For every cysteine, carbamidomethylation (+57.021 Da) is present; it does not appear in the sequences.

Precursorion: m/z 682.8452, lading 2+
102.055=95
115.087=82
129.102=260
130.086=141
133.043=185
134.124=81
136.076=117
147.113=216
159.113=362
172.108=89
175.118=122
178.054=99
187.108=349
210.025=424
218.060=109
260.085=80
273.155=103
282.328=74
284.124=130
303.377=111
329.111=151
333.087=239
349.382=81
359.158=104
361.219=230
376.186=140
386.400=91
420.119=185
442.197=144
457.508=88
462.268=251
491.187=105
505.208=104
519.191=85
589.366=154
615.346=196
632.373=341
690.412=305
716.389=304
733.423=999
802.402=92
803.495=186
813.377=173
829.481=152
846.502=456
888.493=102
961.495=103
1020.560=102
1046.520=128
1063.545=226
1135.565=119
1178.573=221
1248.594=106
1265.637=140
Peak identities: 147.113 y1, 361.219 y3, 462.268 y4, 632.373 y6, 733.423 y7, 846.502 y8, 1063.545 y10, 1178.573 y11, 1265.637 y12, 187.108 b2, 359.158 b4, 519.191 b5, 129.102 y1-H2O, 130.086 y1-NH3, 615.346 y6-NH3, 716.389 y7-NH3, 829.481 y8-NH3, 1046.520 y10-NH3, 1248.594 y12-NH3, 284.124 b3-H2O, 159.113 a2, 218.060 GC internal, 333.087 DGC internal, 420.119 SDGC internal, 133.043 Imm-C(cam)
ID: VSDGCITGLTGR(+0.98)K
Confidence: 90%
Precursor mass error: -0.5 ppm | Bonds covered: 10 of 12 | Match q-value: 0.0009 | Observed mass: 1363.676 Da | Residues the ladder does not order: G8-L9, G11-R12

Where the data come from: The sample was digested using trypsin. Tandem mass spectra were obtained on Q Exactive by means of HCD fragmentation.